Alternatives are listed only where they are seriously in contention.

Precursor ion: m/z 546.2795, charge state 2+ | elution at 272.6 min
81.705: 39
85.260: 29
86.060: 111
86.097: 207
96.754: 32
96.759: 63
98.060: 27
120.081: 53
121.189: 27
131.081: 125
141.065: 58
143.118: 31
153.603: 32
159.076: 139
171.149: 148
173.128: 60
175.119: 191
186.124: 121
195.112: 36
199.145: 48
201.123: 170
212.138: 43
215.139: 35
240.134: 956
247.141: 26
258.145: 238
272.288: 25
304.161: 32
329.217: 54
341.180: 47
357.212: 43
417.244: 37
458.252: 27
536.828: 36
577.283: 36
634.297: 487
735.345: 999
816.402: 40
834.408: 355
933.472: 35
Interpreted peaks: 175.119 (y1), 304.161 (y2), 417.244 (y3), 634.297 (y5), 735.345 (y6), 834.408 (y7), 933.472 (y8), 159.076 (b2), 258.145 (b3), 357.212 (b4), 816.402 (y7-H2O), 141.065 (b2-H2O), 240.134 (b3-H2O), 131.081 (a2), 329.217 (a4), 171.149 (VV-CO internal), 173.128 (TV-CO internal), 199.145 (VV internal), 201.123 (TV internal), 86.097 (imm(L/I))
Proposed peptide: GTVVTGC(+57.02)LER
Conf.: 99%
Modified residues: carbamidomethylation on C7
Elemental formula: C44H78N14O16S
Monoisotopic mass: 1090.5441 Da
Precursor error: +0.3 ppm
Backbone bonds with an ion: 7 of 9
Source protein: Elongation factor Tu (TRIADDRAFT_63365, B3S4D9)
Location: 240-249
Observed mass: 1090.544 Da
Order taken from the database: G1-T2, G6-C7

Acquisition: The sample is from Trichoplax sp. H2. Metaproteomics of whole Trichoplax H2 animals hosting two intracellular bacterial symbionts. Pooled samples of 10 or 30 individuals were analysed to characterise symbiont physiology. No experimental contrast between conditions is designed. Conditions of this sample: material: whole animals. The proteins were cleaved with trypsin. Setup: Q Exactive, HCD.